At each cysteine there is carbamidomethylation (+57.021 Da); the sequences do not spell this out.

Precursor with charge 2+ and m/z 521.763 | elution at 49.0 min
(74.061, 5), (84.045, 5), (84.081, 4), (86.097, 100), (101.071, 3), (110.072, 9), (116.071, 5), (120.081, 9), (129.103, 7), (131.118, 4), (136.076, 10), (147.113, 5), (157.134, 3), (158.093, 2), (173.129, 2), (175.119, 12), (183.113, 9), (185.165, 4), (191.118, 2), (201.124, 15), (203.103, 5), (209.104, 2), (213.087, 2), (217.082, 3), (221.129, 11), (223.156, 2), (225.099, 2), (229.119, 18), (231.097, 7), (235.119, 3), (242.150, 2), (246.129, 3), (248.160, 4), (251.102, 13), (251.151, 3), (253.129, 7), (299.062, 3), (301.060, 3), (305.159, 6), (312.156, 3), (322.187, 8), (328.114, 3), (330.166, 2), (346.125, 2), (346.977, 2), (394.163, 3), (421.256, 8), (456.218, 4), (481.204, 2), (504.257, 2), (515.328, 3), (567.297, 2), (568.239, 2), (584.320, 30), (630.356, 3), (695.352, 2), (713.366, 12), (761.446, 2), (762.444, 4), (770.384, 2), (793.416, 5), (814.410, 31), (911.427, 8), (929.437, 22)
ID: IDTEYVFR (confident)
Molecular formula: C48H71N11O15
Backbone bonds with an ion: 7 of 7
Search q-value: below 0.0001
Protein: Titin (sls, Q9I7U4)
Observed mass: 1041.511 Da
Order not shown by the fragments: none
Peaks accounted for:
74.061	imm. T
84.045	imm. E-H2O
86.097	imm. L/I
120.081	imm. F
136.076	imm. Y
158.093	y1-NH3
175.119	y1
201.124	a2
203.103	internal-TE-CO
213.087	internal-TE-H2O
217.082	internal-DT
229.119	b2
231.097	internal-TE
305.159	y2-NH3
312.156	b3-H2O
322.187	y2
328.114	internal-DTE-H2O
330.166	b3
346.125	internal-DTE
394.163	internal-TEY
421.256	y3
456.218	y7-H2O++
567.297	y4-NH3
584.320	y4
695.352	y5-H2O
713.366	y5
814.410	y6
911.427	y7-H2O
929.437	y7

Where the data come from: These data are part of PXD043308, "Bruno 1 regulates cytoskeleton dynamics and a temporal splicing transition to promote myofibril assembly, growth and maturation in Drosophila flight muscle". This one is from Drosophila melanogaster. Experimental condition: material: flight muscle. Protease: trypsin. Instrument: Q Exactive HF, HCD.